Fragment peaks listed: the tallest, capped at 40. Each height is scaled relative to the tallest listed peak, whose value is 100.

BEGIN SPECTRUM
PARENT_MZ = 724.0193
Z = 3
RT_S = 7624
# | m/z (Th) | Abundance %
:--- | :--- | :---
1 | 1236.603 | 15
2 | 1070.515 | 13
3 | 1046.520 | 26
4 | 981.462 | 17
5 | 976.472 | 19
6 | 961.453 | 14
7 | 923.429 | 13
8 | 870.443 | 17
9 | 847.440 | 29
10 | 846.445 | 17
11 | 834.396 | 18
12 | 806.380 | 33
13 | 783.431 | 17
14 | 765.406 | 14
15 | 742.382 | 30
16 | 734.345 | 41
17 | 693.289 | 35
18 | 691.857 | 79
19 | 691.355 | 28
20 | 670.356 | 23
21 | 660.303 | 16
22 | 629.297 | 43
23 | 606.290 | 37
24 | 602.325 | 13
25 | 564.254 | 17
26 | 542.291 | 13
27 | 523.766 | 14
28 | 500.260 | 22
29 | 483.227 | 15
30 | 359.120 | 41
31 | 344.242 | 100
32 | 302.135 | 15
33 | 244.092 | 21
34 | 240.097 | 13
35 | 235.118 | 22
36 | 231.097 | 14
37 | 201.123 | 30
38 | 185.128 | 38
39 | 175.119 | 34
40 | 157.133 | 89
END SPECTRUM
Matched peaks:
- y1 +R, 175.12
- y4 +QNM[Oxidation], 564.25
- y5 +E, 693.29
- y6 +L, 806.38
- b2 +AI, 185.13
- b12, 1236.60
- y4-CH4SO, 500.26
- y5-CH4SO, 629.30
- y6-CH4SO, 742.38
- y7-CH4SO, 870.44
- y9-CH4SO, 1070.52
- a2, 157.13
- int(TEA), 302.14
Potential peptides:
- AISPAPHNFTEAQLEQNM[Oxidation]R (prob. 0.90)
Modified residues: oxidation on M18
Precursor error: +4.0 ppm
Explained intensity: 36%
Bonds covered: 6 of 18
Protein: Regulator of G-protein signaling 9a isoform X1 (rgs9a, A0AC58IZN6)
Protein positions: 420-438
Observed mass: 2169.036 Da
Order taken from the database: A1-I2, S3-A12, Q16-M18

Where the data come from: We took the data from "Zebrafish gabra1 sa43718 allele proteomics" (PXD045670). Origin (species): Danio rerio. Sample conditions: material: whole brain homogenate. Digestion was done with trypsin. MS used: Q Exactive.